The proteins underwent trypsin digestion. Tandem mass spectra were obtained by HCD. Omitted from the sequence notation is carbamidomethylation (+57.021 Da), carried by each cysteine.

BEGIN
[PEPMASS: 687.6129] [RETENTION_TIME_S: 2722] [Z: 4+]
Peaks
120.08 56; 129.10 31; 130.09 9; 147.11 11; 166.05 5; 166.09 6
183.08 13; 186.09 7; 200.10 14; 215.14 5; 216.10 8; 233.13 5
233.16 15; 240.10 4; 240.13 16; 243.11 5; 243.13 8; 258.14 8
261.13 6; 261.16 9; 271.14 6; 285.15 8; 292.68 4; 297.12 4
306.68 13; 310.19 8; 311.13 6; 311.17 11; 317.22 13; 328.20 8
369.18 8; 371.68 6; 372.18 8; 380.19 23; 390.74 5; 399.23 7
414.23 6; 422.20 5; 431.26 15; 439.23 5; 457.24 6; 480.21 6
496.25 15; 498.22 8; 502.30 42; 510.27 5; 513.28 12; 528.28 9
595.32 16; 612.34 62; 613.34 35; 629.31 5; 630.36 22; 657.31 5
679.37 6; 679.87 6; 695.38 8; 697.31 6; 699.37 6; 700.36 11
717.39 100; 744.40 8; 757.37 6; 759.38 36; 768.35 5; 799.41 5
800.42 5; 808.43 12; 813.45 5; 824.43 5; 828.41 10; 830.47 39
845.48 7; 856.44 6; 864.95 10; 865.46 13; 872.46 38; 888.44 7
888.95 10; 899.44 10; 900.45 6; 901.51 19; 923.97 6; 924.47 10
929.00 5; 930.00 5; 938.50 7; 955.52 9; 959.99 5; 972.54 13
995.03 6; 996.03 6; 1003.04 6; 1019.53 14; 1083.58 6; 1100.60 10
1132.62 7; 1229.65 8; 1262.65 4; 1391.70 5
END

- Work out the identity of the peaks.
  120.08 imm(F), 129.10 y1-H2O, 130.09 y1-NH3, 147.11 y1, 186.09 internal AN, 200.10 internal AQ, 215.14 internal LE-CO, 216.10 internal SQ, 233.13 internal M(+15.99)L-CO, 233.16 internal LF-CO, 240.13 internal EK-H2O, 243.11 internal ANG, 243.13 internal LE, 258.14 internal EK, 261.13 internal M(+15.99)L, 261.16 internal LF, 271.14 internal AQA, 285.15 internal ANV, 306.68 b6^2, 310.19 b3-H2O, 311.17 b3-NH3, 317.22 y3, 328.20 b3, 371.68 b7-NH3^2, 372.18 internal LEE, 380.19 b7^2, 399.23 b4, 414.23 y4-NH3, 431.26 y4, 457.24 internal KEQA, 496.25 b5-NH3, 502.30 y5, 510.27 b9^2, 513.28 b5, 595.32 b6-NH3, 612.34 b6, 630.36 y6, 679.37 y13^2, 679.87 y13^2 M+1, 695.38 b7-CH4SO, 699.37 y7-H2O, 700.36 y7-NH3, 717.39 y7, 759.38 b7, 799.41 y15-H2O^2, 813.45 y8-NH3, 824.43 b14^2, 830.47 y8, 856.44 y16-NH3^2, 864.95 y16^2, 865.46 y16^2 M+1, 872.46 b8, 888.44 b15^2, 888.95 b15^2 M+1, 901.51 y9, 923.97 b16^2, 924.47 b16^2 M+1, 938.50 y17^2, 955.52 y10-NH3, 972.54 y10, 995.03 y18^2, 1019.53 b9, 1083.58 y11-NH3, 1100.60 y11, 1132.62 b10, 1229.65 y12

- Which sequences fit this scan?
  KAQANVM(+15.99)LFLEEKEQAALSQANGIK, probability 99%

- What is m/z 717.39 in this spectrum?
  For m/z 717.39, the assignment is y7: the last 7 residues (SQANGIK), charge 1+.

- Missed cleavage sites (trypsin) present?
  2, namely after K1 and K13.